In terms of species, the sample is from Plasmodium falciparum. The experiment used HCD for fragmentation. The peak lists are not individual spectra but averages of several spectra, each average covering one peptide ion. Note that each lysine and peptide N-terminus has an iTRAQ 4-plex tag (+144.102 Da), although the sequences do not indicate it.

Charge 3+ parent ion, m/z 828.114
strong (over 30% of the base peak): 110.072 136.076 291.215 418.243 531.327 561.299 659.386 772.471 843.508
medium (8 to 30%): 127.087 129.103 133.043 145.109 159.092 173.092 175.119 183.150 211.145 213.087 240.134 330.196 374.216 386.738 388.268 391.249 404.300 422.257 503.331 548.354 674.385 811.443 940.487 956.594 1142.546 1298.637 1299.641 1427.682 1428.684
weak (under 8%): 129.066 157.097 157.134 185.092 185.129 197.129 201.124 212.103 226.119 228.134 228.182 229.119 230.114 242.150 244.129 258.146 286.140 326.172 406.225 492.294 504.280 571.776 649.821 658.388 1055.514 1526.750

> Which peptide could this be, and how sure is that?
1. TTALQIALVEGVSDEHIGSLER (confidence 0.99)

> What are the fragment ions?
- y1, 175.119
- y4, 504.280
- y5, 561.299
- y6, 674.385
- y7, 811.443
- y7++, 406.225
- y8, 940.487
- y9, 1055.514
- y10, 1142.546
- y10++, 571.776
- y12, 1298.637
- y12++, 649.821
- y13, 1427.682
- y14, 1526.750
- b3, 418.243
- b4, 531.327
- b5, 659.386
- b6, 772.471
- b7, 843.508
- b8, 956.594
- y4-NH3++, 244.129
- a4, 503.331
- internal GV-CO, 129.103
- internal GV, 157.097
- internal AL-CO, 157.134
- internal TA, 173.092
- internal AL, 185.129
- internal SL, 201.124
- internal VE, 229.119
- internal IGS-H2O, 240.134
- internal LQ, 242.150
- internal IGS, 258.146
- internal VEG, 286.140
- immonium H, 110.072
- cleaved tag, 145.109
- y12 iso1, 1299.641
- y13 iso1, 1428.684

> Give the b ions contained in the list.
b3, b4, b5, b6, b7 and b8.

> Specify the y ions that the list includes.
y1, y4, y5, y6, y7, y8, y9, y10, y12, y13 and y14.

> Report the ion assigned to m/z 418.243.
Assignment for m/z 418.243: b3, i.e. the first 3 residues (TTA), charge 1+.